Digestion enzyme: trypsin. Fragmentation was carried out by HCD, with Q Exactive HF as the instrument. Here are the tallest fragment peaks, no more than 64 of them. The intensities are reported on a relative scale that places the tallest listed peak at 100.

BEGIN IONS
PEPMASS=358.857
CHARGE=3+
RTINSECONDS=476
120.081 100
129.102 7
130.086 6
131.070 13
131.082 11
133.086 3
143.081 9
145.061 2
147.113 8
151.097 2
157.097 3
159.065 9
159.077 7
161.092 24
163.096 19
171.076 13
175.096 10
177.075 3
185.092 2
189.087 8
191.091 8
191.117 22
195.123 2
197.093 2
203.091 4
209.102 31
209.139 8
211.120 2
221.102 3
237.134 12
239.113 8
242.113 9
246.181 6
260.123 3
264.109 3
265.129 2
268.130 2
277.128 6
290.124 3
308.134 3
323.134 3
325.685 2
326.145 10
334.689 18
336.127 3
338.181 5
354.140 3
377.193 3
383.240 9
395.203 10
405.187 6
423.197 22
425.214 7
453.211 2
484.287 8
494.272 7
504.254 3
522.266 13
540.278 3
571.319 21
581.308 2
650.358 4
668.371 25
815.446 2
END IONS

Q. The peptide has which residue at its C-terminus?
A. Lysine, symbol K.

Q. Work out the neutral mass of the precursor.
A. In daltons, 1073.549, from (m/z − 1.00728) × 3.

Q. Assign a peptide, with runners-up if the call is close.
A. TSAFPSTHVK
Posterior probability: 99%

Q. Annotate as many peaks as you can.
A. [(120.081, "immonium F"), (129.102, "y1-18"), (130.086, "y1-17"), (131.082, "int SA-28"), (147.113, "y1"), (157.097, "int PS-28"), (159.077, "int SA"), (161.092, "a2"), (171.076, "b2-18"), (185.092, "int PS"), (189.087, "b2"), (209.139, "int HV-28"), (211.120, "int TH-28"), (221.102, "int TH-18"), (237.134, "int HV"), (239.113, "int TH"), (242.113, "b3-18"), (246.181, "y2"), (260.123, "b3"), (308.134, "int STH-18"), (325.685, "y6-18^2"), (326.145, "int STH"), (334.689, "y6^2"), (338.181, "int THV"), (383.240, "y3"), (423.197, "int PSTH"), (425.214, "int STHV"), (484.287, "y4"), (522.266, "int PSTHV"), (571.319, "y5"), (650.358, "y6-18"), (668.371, "y6"), (815.446, "y7")]

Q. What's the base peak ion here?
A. The signal at m/z 120.081 corresponds to immonium F, namely the immonium ion of phenylalanine.